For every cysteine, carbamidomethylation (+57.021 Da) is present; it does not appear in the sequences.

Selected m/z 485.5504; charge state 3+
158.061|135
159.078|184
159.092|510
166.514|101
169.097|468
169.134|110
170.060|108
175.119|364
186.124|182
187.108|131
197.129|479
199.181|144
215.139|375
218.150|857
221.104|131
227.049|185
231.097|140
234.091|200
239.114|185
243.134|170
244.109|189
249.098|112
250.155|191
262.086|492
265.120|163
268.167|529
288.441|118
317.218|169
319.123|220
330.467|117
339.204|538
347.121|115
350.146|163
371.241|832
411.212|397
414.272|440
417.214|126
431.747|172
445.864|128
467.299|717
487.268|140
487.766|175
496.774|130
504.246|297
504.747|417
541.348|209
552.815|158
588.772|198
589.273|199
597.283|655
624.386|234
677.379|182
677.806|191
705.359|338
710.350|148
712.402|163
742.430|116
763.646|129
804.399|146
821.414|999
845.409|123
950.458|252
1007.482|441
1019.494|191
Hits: {"TCWGEPERYEK": 0.90}
Modified residues: only the fixed ones | Calculated monoisotopic mass: 1453.6296 Da | Precursor error: -0.2 ppm | Bonds covered: 4 of 10 | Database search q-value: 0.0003 | Protein: Acetate--CoA ligase (acs, A0A7C5L6U2) | Protein positions: 475-485 | Protein's organism: Aquifex aeolicus | Observed mass: 1453.629 Da | Residues the ladder does not order: T1-C2, P6-K11
Peak assignments: 821.414 is y6, 411.212 is y6(2+), 950.458 is y7, 1007.482 is y8, 504.246 is y8(2+), 597.283 is y9(2+), 262.086 is b2, 588.772 is y9-NH3(2+), 234.091 is a2, 159.092 is imm W, 589.273 is y9-NH3(2+)+i

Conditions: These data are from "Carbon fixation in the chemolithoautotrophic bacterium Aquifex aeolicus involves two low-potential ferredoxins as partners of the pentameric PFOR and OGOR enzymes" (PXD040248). Sample species: Aquifex aeolicus. Recorded for this sample: strain: VF5; material: cells; medium: SME mineral medium with H2/CO2 and thiosulfate; time: late exponential phase; extract: soluble fraction. The protease here was trypsin. MS2 spectra: HCD, acquired on Q Exactive.